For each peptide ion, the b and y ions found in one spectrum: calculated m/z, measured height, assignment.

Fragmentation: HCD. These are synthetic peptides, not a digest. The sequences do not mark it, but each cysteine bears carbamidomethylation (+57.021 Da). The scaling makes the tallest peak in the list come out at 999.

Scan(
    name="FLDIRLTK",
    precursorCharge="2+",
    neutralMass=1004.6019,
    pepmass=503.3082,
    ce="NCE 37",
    mz_array=[147.11, 248.16, 261.16, 315.72, 361.24, 373.23, 376.19, 429.77, 517.35, 630.43, 645.37, 745.46, 758.46, 858.54],
    intensity_array=[70, 45, 95, 59, 25, 17, 60, 68, 75, 670, 53, 999, 19, 308],
    assignment=["y1", "y2", "b2", "y5++", "y3", "y6++", "b3", "y7++", "y4", "y5", "b5", "y6", "b6", "y7"]
)

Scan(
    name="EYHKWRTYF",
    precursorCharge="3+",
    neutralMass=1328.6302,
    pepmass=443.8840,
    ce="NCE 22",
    mz_array=[166.09, 450.74, 519.27, 582.78, 600.80, 772.38],
    intensity_array=[999, 179, 292, 286, 126, 109],
    assignment=["y1", "y6++", "y7++", "b8++", "y8++", "y5"]
)

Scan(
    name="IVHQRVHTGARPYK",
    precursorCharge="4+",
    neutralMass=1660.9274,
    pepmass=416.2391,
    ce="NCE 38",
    mz_array=[147.11, 310.18, 407.23, 438.25, 483.93, 656.87, 691.39, 725.39, 792.44],
    intensity_array=[870, 243, 329, 207, 999, 727, 580, 238, 560],
    assignment=["y1", "y2", "y3", "y11+++", "y12+++", "y11++", "y6", "y12++", "y7"]
)

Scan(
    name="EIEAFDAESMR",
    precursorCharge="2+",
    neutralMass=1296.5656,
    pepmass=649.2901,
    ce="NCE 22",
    mz_array=[175.12, 243.13, 306.16, 372.18, 393.19, 428.19, 443.21, 463.71, 522.23, 528.23, 590.28, 593.27, 708.30, 855.37, 926.40, 1055.45],
    intensity_array=[62, 349, 29, 188, 243, 29, 155, 61, 196, 228, 68, 360, 945, 999, 582, 746],
    assignment=["y1", "b2", "y2", "b3", "y3", "y7++", "b4", "y8++", "y4", "y9++", "b5", "y5", "y6", "y7", "y8", "y9"]
)

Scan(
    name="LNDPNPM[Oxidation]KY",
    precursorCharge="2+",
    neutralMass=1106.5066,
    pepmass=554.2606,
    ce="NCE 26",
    mz_array=[182.08, 228.13, 310.18, 334.66, 343.16, 383.18, 440.21, 440.70, 457.21, 463.72, 497.72, 554.26, 554.26, 651.31, 668.31, 765.36, 798.35, 880.39, 926.44, 994.43],
    intensity_array=[57, 261, 106, 3, 369, 58, 11, 50, 18, 35, 29, 999, 999, 13, 46, 587, 73, 340, 33, 138],
    assignment=["y1", "b2", "y2", "y5++", "b3", "y6++", "b4", "y7++", "y3", "b8++", "y8++", "b5", "y4", "b6", "y5", "y6", "b7", "y7", "b8", "y8"]
)

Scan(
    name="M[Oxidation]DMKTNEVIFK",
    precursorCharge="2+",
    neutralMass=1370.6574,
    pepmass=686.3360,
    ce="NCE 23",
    mz_array=[147.11, 263.07, 294.18, 394.11, 407.27, 483.21, 506.33, 522.21, 539.75, 555.30, 623.25, 635.38, 749.42, 850.47, 866.34, 965.41, 978.56, 1078.49, 1109.60, 1225.56],
    intensity_array=[353, 305, 999, 314, 275, 118, 221, 64, 70, 774, 43, 33, 59, 440, 206, 319, 248, 557, 62, 236],
    assignment=["y1", "b2", "y2", "b3", "y3", "b8++", "y4", "b4", "b9++", "y9++", "b5", "y5", "y6", "y7", "b7", "b8", "y8", "b9", "y9", "b10"]
)

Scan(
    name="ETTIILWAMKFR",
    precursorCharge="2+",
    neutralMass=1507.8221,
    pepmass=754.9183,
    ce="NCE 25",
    mz_array=[175.12, 231.10, 322.19, 332.15, 445.23, 450.28, 476.27, 532.81, 558.31, 581.32, 589.35, 639.87, 652.36, 671.40, 690.40, 838.44, 857.48, 928.51, 951.52, 1059.55, 1064.61, 1177.69, 1278.74, 1334.72],
    intensity_array=[86, 36, 148, 215, 320, 77, 30, 102, 272, 232, 140, 380, 470, 138, 91, 882, 40, 49, 999, 31, 672, 136, 84, 43],
    assignment=["y1", "b2", "y2", "b3", "b4", "y3", "y7++", "y8++", "b5", "y4", "y9++", "y10++", "y5", "b6", "y11++", "y6", "b7", "b8", "y7", "b9", "y8", "y9", "y10", "b11"]
)